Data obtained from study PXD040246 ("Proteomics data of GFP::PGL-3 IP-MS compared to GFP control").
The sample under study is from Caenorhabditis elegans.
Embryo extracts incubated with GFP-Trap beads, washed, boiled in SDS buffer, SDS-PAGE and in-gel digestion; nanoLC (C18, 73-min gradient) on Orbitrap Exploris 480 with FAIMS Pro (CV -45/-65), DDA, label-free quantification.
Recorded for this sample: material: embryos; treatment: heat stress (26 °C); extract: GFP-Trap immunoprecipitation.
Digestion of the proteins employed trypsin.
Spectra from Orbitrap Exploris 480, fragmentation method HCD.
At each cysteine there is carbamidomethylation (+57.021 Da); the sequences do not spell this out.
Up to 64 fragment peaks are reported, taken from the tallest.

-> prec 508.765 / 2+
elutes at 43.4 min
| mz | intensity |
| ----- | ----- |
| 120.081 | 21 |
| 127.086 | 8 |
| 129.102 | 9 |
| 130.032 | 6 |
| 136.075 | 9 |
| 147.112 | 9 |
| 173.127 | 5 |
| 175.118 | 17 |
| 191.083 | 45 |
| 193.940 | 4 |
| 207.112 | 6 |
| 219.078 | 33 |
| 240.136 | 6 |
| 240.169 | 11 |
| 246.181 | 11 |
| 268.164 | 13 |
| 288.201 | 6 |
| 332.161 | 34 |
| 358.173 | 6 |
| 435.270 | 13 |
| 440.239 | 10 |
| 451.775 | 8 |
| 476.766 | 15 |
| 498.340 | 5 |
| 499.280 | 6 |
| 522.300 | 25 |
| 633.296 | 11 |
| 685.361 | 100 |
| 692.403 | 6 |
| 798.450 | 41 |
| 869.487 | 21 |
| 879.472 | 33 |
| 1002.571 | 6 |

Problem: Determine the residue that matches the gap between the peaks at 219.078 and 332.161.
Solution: Gap: 113.083 | Match: leucine or isoleucine (L/I) | Residue mass: 113.084

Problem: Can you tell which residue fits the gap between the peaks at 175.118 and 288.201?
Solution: The separation is 113.083, consistent with leucine or isoleucine (L/I) at residue mass 113.084.

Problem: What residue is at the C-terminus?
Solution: It is arginine (R).

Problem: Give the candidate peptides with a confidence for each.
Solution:
  M[+15.9949]AIYSFLR | 99%

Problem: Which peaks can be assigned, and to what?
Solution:
685.361	y5
191.083	a2
798.450	y6
332.161	b3
219.078	b2
522.300	y4
120.081	imm F
869.487	y7
175.118	y1
476.766	p-CH4SO++
268.164	b3-CH4SO
435.270	y3
136.075	imm Y
288.201	y2

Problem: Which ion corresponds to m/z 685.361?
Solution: What appears at m/z 685.361 is y5, namely the last 5 residues (YSFLR), charge 1+.

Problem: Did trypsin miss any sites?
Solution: It has none.

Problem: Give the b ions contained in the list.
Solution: b2 and b3.